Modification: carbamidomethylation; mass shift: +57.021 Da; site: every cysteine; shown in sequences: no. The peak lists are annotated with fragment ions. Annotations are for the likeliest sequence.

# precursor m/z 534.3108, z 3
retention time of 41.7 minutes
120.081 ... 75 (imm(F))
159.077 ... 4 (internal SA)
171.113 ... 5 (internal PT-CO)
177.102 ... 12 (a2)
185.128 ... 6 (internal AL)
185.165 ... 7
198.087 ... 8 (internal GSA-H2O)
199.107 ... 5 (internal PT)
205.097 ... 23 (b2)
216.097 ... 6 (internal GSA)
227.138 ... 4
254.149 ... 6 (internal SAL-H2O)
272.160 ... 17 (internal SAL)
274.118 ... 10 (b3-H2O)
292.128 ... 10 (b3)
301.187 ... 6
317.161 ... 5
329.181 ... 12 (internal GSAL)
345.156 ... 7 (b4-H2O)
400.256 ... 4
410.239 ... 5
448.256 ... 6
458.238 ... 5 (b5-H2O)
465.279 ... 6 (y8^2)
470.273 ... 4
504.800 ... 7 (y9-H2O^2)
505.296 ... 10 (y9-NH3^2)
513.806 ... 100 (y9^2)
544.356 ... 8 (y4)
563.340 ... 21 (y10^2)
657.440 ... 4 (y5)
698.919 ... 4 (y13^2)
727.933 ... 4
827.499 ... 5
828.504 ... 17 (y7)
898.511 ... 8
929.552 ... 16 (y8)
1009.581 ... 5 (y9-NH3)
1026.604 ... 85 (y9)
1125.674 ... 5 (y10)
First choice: FGSALVPTGNLQLRK
Conf.: firm, 99%
Monoisotopic mass: 1599.9097 Da; Precursor error: +0.6 ppm; Explained intensity: 90%; Protein: Queuine tRNA-ribosyltransferase catalytic subunit 1 (QTRT1, Q9BXR0); Position in protein: 289-303; Precursor neutral mass: 1599.911 Da; Residues whose order the peaks leave open: F1-G2, A4-L5, G9-N10, Q12-K15

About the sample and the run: Source species: Homo sapiens. The digest was prepared with trypsin. Ion dissociation was performed by HCD.